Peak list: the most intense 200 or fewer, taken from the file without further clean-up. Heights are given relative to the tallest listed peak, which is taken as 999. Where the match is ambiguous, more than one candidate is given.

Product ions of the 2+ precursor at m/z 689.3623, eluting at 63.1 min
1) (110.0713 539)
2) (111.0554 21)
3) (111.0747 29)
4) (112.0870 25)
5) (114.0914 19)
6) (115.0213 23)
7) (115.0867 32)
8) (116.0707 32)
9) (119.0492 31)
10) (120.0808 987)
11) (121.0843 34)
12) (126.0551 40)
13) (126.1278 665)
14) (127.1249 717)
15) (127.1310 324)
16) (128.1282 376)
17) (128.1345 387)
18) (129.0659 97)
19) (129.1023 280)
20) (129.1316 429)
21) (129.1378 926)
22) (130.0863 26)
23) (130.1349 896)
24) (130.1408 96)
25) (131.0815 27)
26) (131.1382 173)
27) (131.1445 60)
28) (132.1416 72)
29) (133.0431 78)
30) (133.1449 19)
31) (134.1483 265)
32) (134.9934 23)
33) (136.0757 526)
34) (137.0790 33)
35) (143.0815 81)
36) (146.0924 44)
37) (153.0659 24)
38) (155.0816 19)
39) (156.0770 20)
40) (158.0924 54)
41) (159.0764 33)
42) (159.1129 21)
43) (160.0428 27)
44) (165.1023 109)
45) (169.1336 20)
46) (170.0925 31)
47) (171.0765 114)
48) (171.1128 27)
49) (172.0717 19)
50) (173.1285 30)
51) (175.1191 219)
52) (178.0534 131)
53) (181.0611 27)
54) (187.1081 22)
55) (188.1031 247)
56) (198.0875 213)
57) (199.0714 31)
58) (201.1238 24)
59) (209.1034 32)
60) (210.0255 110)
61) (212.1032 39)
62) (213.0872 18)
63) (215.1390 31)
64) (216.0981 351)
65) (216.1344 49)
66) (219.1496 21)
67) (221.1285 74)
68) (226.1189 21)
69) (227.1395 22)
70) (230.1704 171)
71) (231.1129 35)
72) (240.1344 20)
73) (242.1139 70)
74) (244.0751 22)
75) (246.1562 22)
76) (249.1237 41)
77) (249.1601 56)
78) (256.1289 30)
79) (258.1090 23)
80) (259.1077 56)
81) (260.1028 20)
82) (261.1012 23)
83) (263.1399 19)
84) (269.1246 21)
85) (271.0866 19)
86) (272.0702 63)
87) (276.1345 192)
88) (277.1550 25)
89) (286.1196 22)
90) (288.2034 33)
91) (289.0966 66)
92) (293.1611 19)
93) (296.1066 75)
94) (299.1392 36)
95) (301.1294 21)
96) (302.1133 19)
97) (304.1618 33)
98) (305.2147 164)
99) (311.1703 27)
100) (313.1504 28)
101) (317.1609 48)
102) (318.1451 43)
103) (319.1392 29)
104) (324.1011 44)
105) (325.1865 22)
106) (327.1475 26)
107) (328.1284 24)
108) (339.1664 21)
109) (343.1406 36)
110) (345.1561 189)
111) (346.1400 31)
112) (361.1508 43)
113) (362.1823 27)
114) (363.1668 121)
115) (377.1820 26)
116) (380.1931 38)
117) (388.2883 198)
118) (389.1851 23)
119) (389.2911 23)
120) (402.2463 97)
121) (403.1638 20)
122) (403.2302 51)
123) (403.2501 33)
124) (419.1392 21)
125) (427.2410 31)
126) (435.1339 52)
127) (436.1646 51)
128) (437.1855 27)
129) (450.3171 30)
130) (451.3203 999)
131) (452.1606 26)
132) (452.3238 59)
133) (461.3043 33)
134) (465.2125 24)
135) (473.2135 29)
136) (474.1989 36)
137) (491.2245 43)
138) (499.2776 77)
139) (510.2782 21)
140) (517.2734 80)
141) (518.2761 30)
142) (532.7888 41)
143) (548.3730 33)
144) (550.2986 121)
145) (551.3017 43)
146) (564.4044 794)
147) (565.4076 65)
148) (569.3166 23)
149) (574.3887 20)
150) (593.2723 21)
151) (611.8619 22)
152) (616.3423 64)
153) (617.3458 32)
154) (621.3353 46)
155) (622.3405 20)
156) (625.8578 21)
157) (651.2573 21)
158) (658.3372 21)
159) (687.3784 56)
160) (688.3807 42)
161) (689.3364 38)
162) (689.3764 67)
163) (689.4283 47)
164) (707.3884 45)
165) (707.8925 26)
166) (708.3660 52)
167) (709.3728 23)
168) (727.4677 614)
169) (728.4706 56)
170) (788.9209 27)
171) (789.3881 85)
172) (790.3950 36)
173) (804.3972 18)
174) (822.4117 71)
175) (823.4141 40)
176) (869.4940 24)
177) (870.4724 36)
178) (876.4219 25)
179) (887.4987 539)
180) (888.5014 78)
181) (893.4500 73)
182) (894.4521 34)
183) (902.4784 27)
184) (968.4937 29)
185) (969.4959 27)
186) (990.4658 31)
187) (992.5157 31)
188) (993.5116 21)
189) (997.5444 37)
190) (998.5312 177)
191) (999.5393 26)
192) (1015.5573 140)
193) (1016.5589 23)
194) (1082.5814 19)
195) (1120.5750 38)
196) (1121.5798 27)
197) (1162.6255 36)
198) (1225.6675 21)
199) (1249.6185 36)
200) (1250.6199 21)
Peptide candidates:
1. KEQVANSAFVER (90%)
Modifications: none; Elemental formula: C59H96N18O20; Matched intensity: 11%; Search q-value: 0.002; Protein match: Heat shock protein HSP 90-beta (Hsp90ab1, P11499); Protein positions: 491-502; Observed mass: 1376.710 Da; Residues whose order the peaks leave open: none
Labelled peaks: 120.0808 is immonium F; 175.1191 is y1; 550.2986 is y4; 893.4500 is y8; 822.4117 is y7; 158.0924 is y1-NH3; 708.3660 is y6; 403.2302 is y3; 621.3353 is y5; 551.3017 is y4 iso1; 823.4141 is y7 iso1; 1120.5750 is y10; 1249.6185 is y11; 894.4521 is y8 iso1; 121.0843 is immonium F iso1; 304.1618 is y2; 992.5157 is y9; 1121.5798 is y10 iso1; 112.0870 is immonium R-NH3; 876.4219 is y8-NH3; 709.3728 is y6 iso1; 1250.6199 is y11 iso1; 993.5116 is y9 iso1; 240.1344 is b2-H2O; 622.3405 is y5 iso1; 804.3972 is y7-H2O

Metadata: The study covers Acyrthosiphon pisum and Mus musculus. The sample: material: tissue membrane protein fraction (pooled TMT mix of six tissues); tmt channels: kidney, heart, brain, liver, brown adipose tissue, white adipose tissue (2 replicates each), tissue mixture; extract: SDC-ACE enriched de-palmitoylated peptides; method: TMTpro labelling, high pH RP fractionation, Orbitrap Exploris 480, HCD; fraction: high pH fraction 03. Proteins were cut into peptides with trypsin. Precursors were fragmented using HCD.